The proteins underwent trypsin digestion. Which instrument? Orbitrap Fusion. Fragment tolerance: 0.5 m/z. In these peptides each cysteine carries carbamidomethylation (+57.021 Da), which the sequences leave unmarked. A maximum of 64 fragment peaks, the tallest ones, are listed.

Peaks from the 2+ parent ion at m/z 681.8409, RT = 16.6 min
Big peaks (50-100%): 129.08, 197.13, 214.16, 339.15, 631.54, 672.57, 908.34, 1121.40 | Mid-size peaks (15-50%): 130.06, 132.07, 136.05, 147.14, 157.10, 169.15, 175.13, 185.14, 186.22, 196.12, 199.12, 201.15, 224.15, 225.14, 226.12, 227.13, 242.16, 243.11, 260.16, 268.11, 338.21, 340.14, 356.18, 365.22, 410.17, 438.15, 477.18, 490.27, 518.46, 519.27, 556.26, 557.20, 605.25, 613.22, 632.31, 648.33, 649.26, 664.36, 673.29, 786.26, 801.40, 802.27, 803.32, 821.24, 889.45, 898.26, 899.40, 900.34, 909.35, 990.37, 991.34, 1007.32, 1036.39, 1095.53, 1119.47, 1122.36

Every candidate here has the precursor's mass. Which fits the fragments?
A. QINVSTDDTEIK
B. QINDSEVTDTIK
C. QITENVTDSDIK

QINVSTDDTEIK, option A.

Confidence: 99%
Interpreted peaks:
129.08 → y1-H2O
147.14 → y1
214.16 → a2
224.15 → b2-H2O
225.14 → b2-NH3
242.16 → b2 or y2-H2O
243.11 → y2-NH3
260.16 → y2
338.21 → b3-H2O
339.15 → b3-NH3
356.18 → b3
438.15 → b4-NH3
490.27 → y4
605.25 → y5
672.57 → parent-H2O++
803.32 → y7-H2O
821.24 → y7
908.34 → y8
909.35 → y8 isotope
990.37 → y9-NH3
991.34 → y9-NH3 isotope
1007.32 → y9
1121.40 → y10
1122.36 → y10 isotope